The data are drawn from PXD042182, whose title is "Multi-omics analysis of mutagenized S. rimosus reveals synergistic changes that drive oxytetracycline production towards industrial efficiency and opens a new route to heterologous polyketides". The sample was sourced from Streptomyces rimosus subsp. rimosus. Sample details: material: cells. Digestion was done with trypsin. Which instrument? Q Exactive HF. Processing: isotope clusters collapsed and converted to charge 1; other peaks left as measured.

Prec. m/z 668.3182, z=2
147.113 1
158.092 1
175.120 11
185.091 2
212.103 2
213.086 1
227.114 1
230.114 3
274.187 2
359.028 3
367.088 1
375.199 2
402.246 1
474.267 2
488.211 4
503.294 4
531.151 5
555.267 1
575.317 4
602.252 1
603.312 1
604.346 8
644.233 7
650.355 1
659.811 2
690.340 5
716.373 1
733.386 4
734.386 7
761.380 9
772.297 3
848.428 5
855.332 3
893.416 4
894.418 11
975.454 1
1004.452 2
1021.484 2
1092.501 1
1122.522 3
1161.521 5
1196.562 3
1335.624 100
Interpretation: SREDNPYLADR, confident
Molecular formula: C55H86N18O21
Bond coverage: 6 of 10
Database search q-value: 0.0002
Source protein: (R)-stereoselective amidase (ramA2, A0ABY3ZBW9)
Taxon: Streptomyces rimosus
Precursor neutral mass: 1334.622 Da
Peaks accounted for:
  175.120 y1+
  474.267 y4+
  734.386 y6+
  848.428 y7+
  1092.501 y9+
  488.211 b4+
  602.252 b5+
  975.454 b8+
  1161.521 b10+
  158.092 y1-NH3+
  716.373 y6-H2O+
  227.114 b2-NH3+
  659.811 prec-NH3++
  1335.624 prec+